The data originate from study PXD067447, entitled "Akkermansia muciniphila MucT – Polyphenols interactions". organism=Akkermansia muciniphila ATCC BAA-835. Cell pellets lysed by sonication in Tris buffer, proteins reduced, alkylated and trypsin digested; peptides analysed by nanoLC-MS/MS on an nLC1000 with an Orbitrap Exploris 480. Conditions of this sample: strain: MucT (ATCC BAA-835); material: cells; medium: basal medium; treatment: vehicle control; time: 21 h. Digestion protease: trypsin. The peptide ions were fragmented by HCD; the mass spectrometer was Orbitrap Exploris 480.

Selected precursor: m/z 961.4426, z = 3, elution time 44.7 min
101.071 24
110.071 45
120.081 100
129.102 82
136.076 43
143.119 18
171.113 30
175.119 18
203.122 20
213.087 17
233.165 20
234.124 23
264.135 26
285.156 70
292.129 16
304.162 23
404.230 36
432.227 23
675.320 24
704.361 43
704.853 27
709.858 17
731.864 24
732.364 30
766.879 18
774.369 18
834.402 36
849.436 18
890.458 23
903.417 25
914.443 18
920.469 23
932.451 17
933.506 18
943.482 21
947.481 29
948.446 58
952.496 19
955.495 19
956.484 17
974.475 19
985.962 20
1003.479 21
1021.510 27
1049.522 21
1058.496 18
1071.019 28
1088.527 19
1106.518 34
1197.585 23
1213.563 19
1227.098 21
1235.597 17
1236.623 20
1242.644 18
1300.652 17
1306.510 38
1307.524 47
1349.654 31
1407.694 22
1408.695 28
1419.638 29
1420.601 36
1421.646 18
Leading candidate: TARDFLTDTVDNIICDDAETTEHMR
Assignment confidence: 0.90
Modifications: none; Chemical formula: C118H188N34O46S2; Monoisotopic mass: 2881.2858 Da; Precursor mass error: +7.0 ppm; Matched intensity: 30%; Backbone bonds with an ion: 9 of 24; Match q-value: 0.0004; Neutral mass: 2881.306 Da
Peak assignments: 110.07 -> Imm-H, 120.08 -> Imm-F, 175.12 -> y1, 675.32 -> b12++, 704.36 -> b6, 731.86 -> b13++, 732.36 -> b13++ iso1, 774.37 -> y6, 903.42 -> b8-NH3, 920.47 -> b8, 1003.48 -> b9-H2O, 1021.51 -> b9, 1235.60 -> b11, 1307.52 -> y11, 1349.65 -> b12, 1420.60 -> y12